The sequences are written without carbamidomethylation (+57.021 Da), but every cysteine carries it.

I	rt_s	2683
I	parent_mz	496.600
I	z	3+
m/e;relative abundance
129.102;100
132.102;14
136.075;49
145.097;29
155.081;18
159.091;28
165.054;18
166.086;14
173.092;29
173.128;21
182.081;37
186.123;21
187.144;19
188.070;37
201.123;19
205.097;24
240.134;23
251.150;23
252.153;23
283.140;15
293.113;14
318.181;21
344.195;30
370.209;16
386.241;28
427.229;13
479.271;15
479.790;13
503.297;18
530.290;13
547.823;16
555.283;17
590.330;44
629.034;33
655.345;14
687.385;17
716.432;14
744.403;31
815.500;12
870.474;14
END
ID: ATQKTVDGPSGKLW (confidence 0.99)
Mods: none
Elemental formula: C66H106N18O21
Cleavages seen: 7 of 13
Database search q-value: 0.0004
Taxon: Homo sapiens
Residues whose order the peaks leave open: A1-T2, Q3-T5, V6-G8, G11-K12
Ion assignments: 205.097 (y1), 318.181 (y2), 503.297 (y4), 252.153 (y4++), 590.330 (y5), 687.385 (y6), 344.195 (y6++), 173.092 (b2), 530.290 (b5), 155.081 (b2-H2O), 283.140 (b3-H2O), 145.097 (a2), 370.209 (PSGK internal), 386.241 (SGKL internal), 159.091 (imm W)

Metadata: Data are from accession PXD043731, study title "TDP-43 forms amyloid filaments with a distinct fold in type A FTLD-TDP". Sampled organism(s): Homo sapiens. The enzyme used for digestion was chymotrypsin. Mass spectrometer Orbitrap Eclipse, fragmentation HCD.